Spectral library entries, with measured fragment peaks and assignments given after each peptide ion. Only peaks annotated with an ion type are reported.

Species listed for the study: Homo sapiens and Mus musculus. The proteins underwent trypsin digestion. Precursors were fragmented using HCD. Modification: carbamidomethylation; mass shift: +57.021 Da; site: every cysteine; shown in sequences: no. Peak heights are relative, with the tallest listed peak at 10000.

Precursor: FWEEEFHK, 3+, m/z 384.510
mz:110.071; relInt:1615; annotation:imm H
mz:120.081; relInt:10000; annotation:imm F
mz:129.102; relInt:1361; annotation:y1-H2O
mz:130.086; relInt:671; annotation:y1-NH3
mz:147.113; relInt:1017; annotation:y1
mz:159.092; relInt:1908; annotation:imm W
mz:266.161; relInt:323; annotation:y2-H2O
mz:271.640; relInt:148; annotation:y4-H2O++
mz:284.171; relInt:803; annotation:y2
mz:285.136; relInt:416; annotation:FH internal
mz:288.134; relInt:174; annotation:WE-CO internal
mz:306.160; relInt:602; annotation:a2
mz:316.127; relInt:167; annotation:WE internal
mz:334.155; relInt:233; annotation:b2
mz:336.160; relInt:171; annotation:y5-H2O++
mz:400.682; relInt:692; annotation:y6-H2O++
mz:414.174; relInt:144; annotation:EFH internal
mz:431.240; relInt:406; annotation:y3
mz:494.217; relInt:527; annotation:y7-NH3++
mz:542.274; relInt:166; annotation:y4-H2O
mz:560.283; relInt:402; annotation:y4
mz:671.318; relInt:252; annotation:y5-H2O
mz:689.324; relInt:475; annotation:y5
mz:800.352; relInt:294; annotation:y6-H2O
mz:818.362; relInt:579; annotation:y6
Assignment confidence: secure

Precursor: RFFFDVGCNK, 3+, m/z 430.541
mz:112.087; relInt:804; annotation:imm R-NH3
mz:120.081; relInt:10000; annotation:imm F
mz:129.102; relInt:3040; annotation:y1-H2O
mz:130.086; relInt:878; annotation:y1-NH3
mz:131.082; relInt:327; annotation:y2++
mz:147.113; relInt:1199; annotation:y1
mz:218.060; relInt:471; annotation:GC internal
mz:244.129; relInt:689; annotation:y2-NH3
mz:261.155; relInt:1505; annotation:y2
mz:263.102; relInt:712; annotation:FD internal
mz:276.181; relInt:328; annotation:a2
mz:304.176; relInt:1119; annotation:b2
mz:403.177; relInt:411; annotation:y3-H2O
mz:421.187; relInt:608; annotation:y3
mz:423.250; relInt:1520; annotation:a3
mz:451.245; relInt:3884; annotation:b3
mz:478.207; relInt:4883; annotation:y4
mz:570.320; relInt:956; annotation:a4
mz:577.278; relInt:1495; annotation:y5
mz:598.309; relInt:1217; annotation:b4
mz:692.303; relInt:913; annotation:y6
mz:696.310; relInt:423; annotation:b5-NH3
mz:713.340; relInt:5996; annotation:b5
Assignment confidence: secure

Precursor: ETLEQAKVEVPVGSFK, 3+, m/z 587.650
mz:120.081; relInt:1509; annotation:imm F
mz:129.102; relInt:5143; annotation:y1-H2O
mz:130.086; relInt:1550; annotation:y1-NH3
mz:147.113; relInt:3116; annotation:y1
mz:203.103; relInt:1109; annotation:a2
mz:213.087; relInt:1585; annotation:b2-H2O
mz:231.098; relInt:888; annotation:b2
mz:294.181; relInt:1025; annotation:y2
mz:317.682; relInt:4376; annotation:y6++
mz:326.172; relInt:807; annotation:b3-H2O
mz:438.232; relInt:2237; annotation:y4
mz:455.216; relInt:856; annotation:b4-H2O
mz:537.302; relInt:1632; annotation:y5
mz:634.355; relInt:10000; annotation:y6
mz:636.354; relInt:779; annotation:y12-NH3++
mz:654.309; relInt:1761; annotation:b6-H2O
mz:700.382; relInt:1117; annotation:y13-H2O++
mz:709.377; relInt:2193; annotation:y13++
mz:733.428; relInt:1513; annotation:y7
mz:765.933; relInt:1829; annotation:y14++
mz:816.459; relInt:792; annotation:y15++
mz:862.470; relInt:1940; annotation:y8
mz:881.477; relInt:2011; annotation:b8-H2O
mz:961.534; relInt:2151; annotation:y9
mz:1010.512; relInt:2958; annotation:b9-H2O
Assignment confidence: secure

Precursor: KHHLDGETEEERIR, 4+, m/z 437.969
mz:110.071; relInt:10000; annotation:imm H
mz:112.087; relInt:1569; annotation:imm R-NH3
mz:175.119; relInt:9284; annotation:y1
mz:249.134; relInt:1512; annotation:b2-NH3
mz:266.157; relInt:1978; annotation:b2
mz:287.174; relInt:1825; annotation:y4++
mz:288.202; relInt:1399; annotation:y2
mz:307.659; relInt:1028; annotation:b5-NH3++
mz:386.194; relInt:1377; annotation:b3-NH3
mz:416.217; relInt:1765; annotation:y6++
mz:433.715; relInt:2701; annotation:p-NH3++++
mz:433.969; relInt:2495; annotation:p-NH3++++ isotope
mz:466.741; relInt:4005; annotation:y7++
mz:495.243; relInt:2212; annotation:y12+++
mz:531.267; relInt:791; annotation:y8++
mz:540.928; relInt:2510; annotation:y13+++
mz:541.264; relInt:3170; annotation:y13+++ isotope
mz:559.775; relInt:8094; annotation:y9++
mz:608.287; relInt:972; annotation:y10-H2O++
mz:617.289; relInt:6558; annotation:y10++
mz:673.831; relInt:2521; annotation:y11++
mz:674.329; relInt:3933; annotation:y11++ isotope
mz:742.358; relInt:1309; annotation:y12++
Assignment confidence: probable